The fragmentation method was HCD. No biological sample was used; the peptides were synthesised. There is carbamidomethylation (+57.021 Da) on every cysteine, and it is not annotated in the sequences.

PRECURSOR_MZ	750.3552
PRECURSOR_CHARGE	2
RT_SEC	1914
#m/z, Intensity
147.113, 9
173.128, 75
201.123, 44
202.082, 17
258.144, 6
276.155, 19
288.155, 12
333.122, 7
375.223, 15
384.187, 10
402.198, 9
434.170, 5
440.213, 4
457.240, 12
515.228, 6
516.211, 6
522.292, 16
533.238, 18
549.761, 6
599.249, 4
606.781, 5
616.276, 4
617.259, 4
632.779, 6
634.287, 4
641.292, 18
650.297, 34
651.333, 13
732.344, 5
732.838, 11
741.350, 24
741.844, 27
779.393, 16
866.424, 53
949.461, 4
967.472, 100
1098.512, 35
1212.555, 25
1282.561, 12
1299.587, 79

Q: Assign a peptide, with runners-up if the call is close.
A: SISNMTSQEFVEK
Estimated probability: 0.99

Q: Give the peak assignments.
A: y1 (147.11), y2 (276.16), y3 (375.22), y4 (522.29), y5 (651.33), y6 (779.39), y7 (866.42), y8 (967.47), y9 (1098.51), y9²⁺ (549.76), y10 (1212.56), y10²⁺ (606.78), y11 (1299.59), y11²⁺ (650.30), b2 (201.12), b3 (288.16), b4 (402.20), b5 (533.24), b6 (634.29), y2-H2O (258.14), y8-H2O (949.46), y11-NH3 (1282.56), y11-H2O²⁺ (641.29), b4-H2O (384.19), b5-H2O (515.23), b5-NH3 (516.21), b6-H2O (616.28), b6-NH3 (617.26), a2 (173.13), p-H2O²⁺ (741.35), p-NH3²⁺ (741.84), int. SN (202.08), int. SNM (333.12), int. SNMT (434.17)